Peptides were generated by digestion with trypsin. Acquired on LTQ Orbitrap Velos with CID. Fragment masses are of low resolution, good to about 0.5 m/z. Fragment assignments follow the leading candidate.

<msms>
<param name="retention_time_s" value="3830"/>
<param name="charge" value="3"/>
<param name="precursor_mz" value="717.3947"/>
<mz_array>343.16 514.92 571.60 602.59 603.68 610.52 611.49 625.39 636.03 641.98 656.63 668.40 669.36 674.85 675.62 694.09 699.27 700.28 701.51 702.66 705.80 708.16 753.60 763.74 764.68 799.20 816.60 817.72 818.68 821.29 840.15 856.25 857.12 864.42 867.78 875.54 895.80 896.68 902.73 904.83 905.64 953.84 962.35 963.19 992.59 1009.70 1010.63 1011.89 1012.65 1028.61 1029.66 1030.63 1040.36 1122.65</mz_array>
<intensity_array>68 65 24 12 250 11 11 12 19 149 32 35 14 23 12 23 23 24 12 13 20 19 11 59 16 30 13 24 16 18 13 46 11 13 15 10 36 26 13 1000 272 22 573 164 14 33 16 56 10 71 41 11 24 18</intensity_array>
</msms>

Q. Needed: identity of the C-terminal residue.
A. Lysine, i.e. K.

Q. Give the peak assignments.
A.
1028.61	y9
514.92	y9^2+
571.60	y10^2+ +L
656.63	y12^2+ +GL
763.74	y14^2+ +TL
799.20	y15^2+ +A
856.25	y16^2+ +N
904.83	y17^2+ +P
603.68	y17^3+
962.35	y18^2+ +D
641.98	y18^3+
1011.89	y19^2+ +V
1040.36	y20^2+ +G
343.16	b4
1009.70	b11
1010.63	b11 M+1
1029.66	y9 M+1

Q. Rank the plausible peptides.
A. AGVDPNATLGLLPDAEIDKLK, 99%

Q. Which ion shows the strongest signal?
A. The peak at m/z 904.83 is y17^2+: the last 17 residues (PNATLGLLPDAEIDKLK), charge 2+.